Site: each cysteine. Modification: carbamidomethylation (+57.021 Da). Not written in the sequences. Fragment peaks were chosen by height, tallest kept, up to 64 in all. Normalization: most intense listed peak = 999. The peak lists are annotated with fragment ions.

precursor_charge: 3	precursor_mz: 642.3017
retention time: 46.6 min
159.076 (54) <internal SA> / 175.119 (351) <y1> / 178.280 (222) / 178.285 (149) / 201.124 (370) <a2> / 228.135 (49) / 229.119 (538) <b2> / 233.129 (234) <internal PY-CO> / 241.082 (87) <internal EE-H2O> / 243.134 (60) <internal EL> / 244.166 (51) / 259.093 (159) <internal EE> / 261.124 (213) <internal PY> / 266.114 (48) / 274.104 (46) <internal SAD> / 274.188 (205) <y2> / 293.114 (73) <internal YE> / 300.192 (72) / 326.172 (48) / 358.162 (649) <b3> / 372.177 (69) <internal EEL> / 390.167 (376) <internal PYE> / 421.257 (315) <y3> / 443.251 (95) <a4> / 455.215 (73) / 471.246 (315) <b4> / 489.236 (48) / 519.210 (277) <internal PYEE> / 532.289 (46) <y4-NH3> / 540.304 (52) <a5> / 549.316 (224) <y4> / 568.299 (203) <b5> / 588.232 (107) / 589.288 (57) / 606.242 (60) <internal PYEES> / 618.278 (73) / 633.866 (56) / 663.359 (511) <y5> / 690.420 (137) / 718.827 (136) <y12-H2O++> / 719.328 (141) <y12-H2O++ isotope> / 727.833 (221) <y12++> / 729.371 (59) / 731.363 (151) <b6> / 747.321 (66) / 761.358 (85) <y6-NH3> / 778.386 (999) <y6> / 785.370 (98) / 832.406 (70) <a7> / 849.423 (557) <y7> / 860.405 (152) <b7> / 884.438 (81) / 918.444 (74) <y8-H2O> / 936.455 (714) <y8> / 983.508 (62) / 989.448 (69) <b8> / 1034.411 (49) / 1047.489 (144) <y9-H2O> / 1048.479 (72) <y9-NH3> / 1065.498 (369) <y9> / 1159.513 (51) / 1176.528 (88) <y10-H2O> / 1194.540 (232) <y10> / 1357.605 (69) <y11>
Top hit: VEELPYEESADNQFVR
Match confidence: 99%
Monoisotopic mass: 1923.8850 Da
Error: -0.9 ppm
Measured neutral mass: 1923.883 Da
Order not shown by the fragments: V1-E2

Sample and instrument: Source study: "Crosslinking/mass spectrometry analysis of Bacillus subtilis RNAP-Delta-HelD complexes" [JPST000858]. Sample conditions: organism: Bacillus subtilis; material: purified RNA polymerase complex; genotype: RNAP from helD and rpoE (delta) deletion strain; treatment: HelD added; extract: SEC-enriched crosslinked peptides; fraction: SEC fraction 9. Digested with trypsin. Recorded on Orbitrap Fusion Lumos.